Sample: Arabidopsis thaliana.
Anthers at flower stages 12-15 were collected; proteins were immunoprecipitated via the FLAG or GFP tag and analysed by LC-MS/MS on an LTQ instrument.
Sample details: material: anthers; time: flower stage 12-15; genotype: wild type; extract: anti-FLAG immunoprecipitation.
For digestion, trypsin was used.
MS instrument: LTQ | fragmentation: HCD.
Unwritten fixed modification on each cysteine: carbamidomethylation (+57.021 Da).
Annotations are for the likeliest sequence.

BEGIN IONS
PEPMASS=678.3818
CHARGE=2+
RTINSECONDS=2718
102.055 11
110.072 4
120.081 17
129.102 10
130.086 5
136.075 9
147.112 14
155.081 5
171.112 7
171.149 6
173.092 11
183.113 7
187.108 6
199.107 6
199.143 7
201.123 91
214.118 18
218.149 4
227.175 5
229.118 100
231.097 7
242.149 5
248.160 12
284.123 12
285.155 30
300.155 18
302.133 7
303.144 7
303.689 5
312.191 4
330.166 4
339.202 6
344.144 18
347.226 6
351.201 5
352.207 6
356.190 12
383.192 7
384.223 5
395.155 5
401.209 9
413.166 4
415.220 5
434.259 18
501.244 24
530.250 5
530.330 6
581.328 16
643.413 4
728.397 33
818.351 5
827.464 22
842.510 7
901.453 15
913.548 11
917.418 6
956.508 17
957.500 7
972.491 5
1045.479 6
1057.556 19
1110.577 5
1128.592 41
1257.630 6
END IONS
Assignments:
229.118,b2
201.123,a2
344.144,b3
147.112,y1
913.548,y10
129.102,y1-H2O
842.510,y9
530.330,y6
384.223,int. AAQI
242.149,int. VAA
130.086,y1-NH3
218.149,y2
643.413,y7
Ranked matches:
1. LDDVAAQIGAAIAK, probability 99%
Modified residues: none | Chemical formula: C59H102N16O20 | Theoretical neutral mass: 1354.7456 Da | Matched intensity: 34% | Backbone bonds with an ion: 8 of 13 | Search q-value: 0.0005
Probably mixed in: VEATEVFFSVTK [z=2] - y2 248.160, b3 300.155, y3 347.226, y4 434.259, y5 581.328, y6 728.397, y7 827.464, y8 956.508, y9 1057.556, y10 1128.592, y11 1257.630